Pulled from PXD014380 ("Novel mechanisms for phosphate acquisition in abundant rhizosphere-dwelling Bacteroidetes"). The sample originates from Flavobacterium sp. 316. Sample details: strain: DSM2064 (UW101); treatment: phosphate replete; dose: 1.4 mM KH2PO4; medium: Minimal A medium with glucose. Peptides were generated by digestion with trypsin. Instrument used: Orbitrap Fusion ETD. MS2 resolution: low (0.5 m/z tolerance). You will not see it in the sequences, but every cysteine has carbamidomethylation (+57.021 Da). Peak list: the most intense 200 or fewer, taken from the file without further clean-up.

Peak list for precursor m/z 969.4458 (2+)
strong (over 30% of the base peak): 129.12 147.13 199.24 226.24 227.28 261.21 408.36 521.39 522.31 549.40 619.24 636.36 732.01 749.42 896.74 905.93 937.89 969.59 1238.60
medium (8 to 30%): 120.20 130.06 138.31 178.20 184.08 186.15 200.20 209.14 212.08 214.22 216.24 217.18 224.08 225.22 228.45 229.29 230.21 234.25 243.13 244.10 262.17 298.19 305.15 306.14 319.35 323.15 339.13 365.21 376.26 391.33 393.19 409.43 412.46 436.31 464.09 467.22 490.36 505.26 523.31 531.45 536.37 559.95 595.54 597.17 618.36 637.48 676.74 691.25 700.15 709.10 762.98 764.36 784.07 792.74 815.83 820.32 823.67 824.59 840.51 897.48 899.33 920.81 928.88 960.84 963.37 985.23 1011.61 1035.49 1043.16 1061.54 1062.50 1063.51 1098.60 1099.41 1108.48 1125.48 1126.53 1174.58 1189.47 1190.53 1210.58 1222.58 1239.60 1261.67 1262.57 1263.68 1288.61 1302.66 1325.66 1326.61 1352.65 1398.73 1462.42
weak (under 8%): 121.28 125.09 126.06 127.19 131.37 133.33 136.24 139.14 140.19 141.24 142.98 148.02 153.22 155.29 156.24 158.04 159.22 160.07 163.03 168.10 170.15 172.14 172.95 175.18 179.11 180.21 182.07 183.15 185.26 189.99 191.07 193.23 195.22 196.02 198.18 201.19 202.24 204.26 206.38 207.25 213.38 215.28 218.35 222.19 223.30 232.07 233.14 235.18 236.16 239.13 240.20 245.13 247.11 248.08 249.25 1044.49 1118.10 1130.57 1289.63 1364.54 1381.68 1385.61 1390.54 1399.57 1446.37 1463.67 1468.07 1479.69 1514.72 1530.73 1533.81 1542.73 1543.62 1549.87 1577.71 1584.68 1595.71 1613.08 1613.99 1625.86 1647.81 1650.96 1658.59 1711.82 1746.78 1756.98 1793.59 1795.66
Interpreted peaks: 147.13 (y1 +K), 261.21 (y2 +N), 408.36 (y3 +F), 522.31 (y4 +N), 749.42 (y6 +IN), 1011.61 (y8 +M[+15.9949]D), 1098.60 (y9 +S), 227.28 (b2 +II), 298.19 (b3 +A), 549.40 (b5 +NH), 840.51 (b8 +SGM[+15.9949]), 1189.47 (b11 +SM[+15.9949]D), 1530.73 (b14 +INN), 896.74 (b16²⁺ +FN), 129.12 (y1-H2O), 243.13 (y2-H2O), 505.26 (y4-NH3), 209.14 (b2-H2O), 1398.73 (b13-H2O), 199.24 (a2), 521.39 (a5), 618.36 (b6-H2O or y5-H2O), 636.36 (y5 or b6), 1302.66 (b12 or y11), 120.20 (imm. F), 409.43 (y3 M+1), 523.31 (y4 M+1)
Likeliest peptide: IIANHSGM[+15.9949]SM[+15.9949]DINNFNK, near certain, 99%
PTMs: oxidation on M8 and oxidation on M10
Molecular formula: C80H128N24O28S2
Calculated monoisotopic mass: 1936.8771 Da
Mass error: -0.0 ppm
Share of listed intensity explained: 37%
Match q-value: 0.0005
Residues the ladder does not order: N4-H5, S6-M8, M10-D11, I12-N13